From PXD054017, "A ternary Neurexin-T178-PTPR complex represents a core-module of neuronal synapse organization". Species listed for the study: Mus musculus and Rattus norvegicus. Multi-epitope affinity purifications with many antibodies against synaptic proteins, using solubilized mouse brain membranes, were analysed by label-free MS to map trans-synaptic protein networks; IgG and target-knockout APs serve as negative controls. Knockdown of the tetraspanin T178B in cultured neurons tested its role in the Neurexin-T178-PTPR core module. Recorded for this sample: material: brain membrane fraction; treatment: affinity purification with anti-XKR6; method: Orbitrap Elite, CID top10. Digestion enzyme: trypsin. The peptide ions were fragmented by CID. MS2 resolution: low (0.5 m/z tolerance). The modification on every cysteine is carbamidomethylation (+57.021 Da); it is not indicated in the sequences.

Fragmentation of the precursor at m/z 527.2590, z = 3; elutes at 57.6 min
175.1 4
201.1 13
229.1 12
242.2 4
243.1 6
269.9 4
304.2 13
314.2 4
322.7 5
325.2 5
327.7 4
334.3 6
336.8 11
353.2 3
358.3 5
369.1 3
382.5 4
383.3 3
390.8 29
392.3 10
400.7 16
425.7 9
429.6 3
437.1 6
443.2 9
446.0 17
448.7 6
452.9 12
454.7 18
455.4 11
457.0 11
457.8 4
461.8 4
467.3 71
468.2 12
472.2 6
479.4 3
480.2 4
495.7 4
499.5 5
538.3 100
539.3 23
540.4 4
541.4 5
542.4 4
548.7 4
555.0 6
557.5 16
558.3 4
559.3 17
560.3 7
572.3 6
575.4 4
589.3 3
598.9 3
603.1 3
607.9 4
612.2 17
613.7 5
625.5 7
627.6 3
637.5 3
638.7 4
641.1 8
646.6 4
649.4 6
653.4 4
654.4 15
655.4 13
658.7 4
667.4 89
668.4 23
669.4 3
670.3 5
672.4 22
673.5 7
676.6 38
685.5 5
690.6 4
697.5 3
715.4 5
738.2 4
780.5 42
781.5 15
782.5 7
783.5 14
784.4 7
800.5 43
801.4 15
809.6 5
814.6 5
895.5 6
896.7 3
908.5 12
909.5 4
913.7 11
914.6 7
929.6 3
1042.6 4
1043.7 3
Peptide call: DLENSLQIEAYER
Conf.: very strong, 99%
Next best: -
Mods: none; Monoisotopic mass: 1578.7526 Da; Mass error: +1.6 ppm; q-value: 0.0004; Observed mass: 1578.755 Da; Order taken from the database: D1-L2, E12-R13
Annotation: 304.2 is y(2) | 467.3 is y(3) | 538.3 is y(4) | 667.4 is y(5) | 780.5 is y(6) | 390.8 is y(6)++ | 908.5 is y(7) | 454.7 is y(7)++ | 555.0 is y(9)++ | 612.2 is y(10)++ | 676.6 is y(11)++ | 229.1 is b(2) | 358.3 is b(3) | 472.2 is b(4) | 559.3 is b(5) | 672.4 is b(6) | 336.8 is b(6)++ | 800.5 is b(7) | 400.7 is b(7)++ | 913.7 is b(8) | 1042.6 is b(9) | 557.5 is b(10)++ | 446.0 is y(7)-H2O++ | 654.4 is b(6)-H2O | 783.5 is b(7)-NH3 | 468.2 is y(3) 13C | 539.3 is y(4) 13C | 560.3 is b(5) 13C | 668.4 is y(5) 13C | 673.5 is b(6) 13C | 781.5 is y(6) 13C | 784.4 is b(7)-NH3 13C | 801.4 is b(7) 13C | 909.5 is y(7) 13C | 914.6 is b(8) 13C | 1043.7 is b(9) 13C